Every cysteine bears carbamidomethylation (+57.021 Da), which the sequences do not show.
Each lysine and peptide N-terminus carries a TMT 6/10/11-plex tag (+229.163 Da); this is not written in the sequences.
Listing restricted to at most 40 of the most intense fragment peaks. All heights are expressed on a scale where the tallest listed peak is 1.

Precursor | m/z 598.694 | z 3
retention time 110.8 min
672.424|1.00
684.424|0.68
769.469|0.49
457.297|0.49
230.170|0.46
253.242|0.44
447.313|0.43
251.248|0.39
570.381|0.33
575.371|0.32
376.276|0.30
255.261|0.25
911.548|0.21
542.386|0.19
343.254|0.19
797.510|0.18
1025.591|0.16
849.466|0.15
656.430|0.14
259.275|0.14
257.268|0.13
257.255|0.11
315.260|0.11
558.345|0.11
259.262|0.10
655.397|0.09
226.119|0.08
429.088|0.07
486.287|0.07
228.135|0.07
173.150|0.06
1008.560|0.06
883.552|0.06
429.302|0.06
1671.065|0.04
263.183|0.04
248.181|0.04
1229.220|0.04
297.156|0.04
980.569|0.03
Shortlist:
- INLNLNNPPQAK: 99%
Backbone bonds with an ion: 11 of 11
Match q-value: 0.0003
Species: Cyprinodon variegatus
Order not shown by the fragments: none
Fragment annotation: {"internal-PQ": 226.119, "internal-NL": 228.135, "cleaved tag": 230.170, "internal-PQA": 297.156, "a1+": 315.260, "b1+": 343.254, "y1+": 376.276, "a2+": 429.302, "y2+": 447.313, "b2+": 457.297, "a3+": 542.386, "y3-NH3+": 558.345, "b3+": 570.381, "y3+": 575.371, "y4-NH3+": 655.397, "a4+": 656.430, "y4+": 672.424, "b4+": 684.424, "y5+": 769.469, "b5+": 797.510, "a6+": 883.552, "b6+": 911.548, "b7-NH3+": 1008.560, "b7+": 1025.591}

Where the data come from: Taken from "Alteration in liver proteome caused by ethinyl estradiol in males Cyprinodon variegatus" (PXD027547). Taxonomy: Cyprinodon variegatus. Sample details: run type: fraction series; material: liver; sex: male; TMT mix: 5 ethinyl estradiol 100 ng/L pools and 5 solvent control (DMSO) pools; time: 7 days exposure. The protein sample was treated with trypsin for digestion. Measured on LTQ Orbitrap Elite.